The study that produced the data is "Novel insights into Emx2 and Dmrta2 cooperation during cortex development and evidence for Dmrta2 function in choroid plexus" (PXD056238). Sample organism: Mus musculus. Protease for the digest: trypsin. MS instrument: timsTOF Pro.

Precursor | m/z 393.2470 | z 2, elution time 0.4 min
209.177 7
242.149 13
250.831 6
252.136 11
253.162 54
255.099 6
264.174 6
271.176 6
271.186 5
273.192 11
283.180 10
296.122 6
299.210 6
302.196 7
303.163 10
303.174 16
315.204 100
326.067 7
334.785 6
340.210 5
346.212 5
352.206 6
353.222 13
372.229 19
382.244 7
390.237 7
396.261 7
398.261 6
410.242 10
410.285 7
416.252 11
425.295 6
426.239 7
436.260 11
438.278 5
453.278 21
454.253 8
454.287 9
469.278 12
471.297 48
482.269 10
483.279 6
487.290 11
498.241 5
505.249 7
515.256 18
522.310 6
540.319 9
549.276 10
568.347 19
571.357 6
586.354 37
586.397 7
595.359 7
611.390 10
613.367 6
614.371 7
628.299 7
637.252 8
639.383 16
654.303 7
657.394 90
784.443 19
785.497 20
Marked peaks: internal AVA = 242.149, b3+ = 299.210, y3+ = 315.204, b4-NH3+ = 353.222, y4+ = 416.252, b5-H2O+ = 453.278, y5-H2O+ = 469.278, b5+ = 471.297, y5+ = 487.290, b6+ = 568.347, y6+ = 586.354, a7+ = 611.390, b7+ = 639.383, y7+ = 657.394
Best match: KAVATPAK [confident, 99%]
Modified residues: none
Chemical formula: C35H64N10O10
Calculated mass: 784.4807 Da
Error: -1.6 ppm
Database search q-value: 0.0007
Species: Mus musculus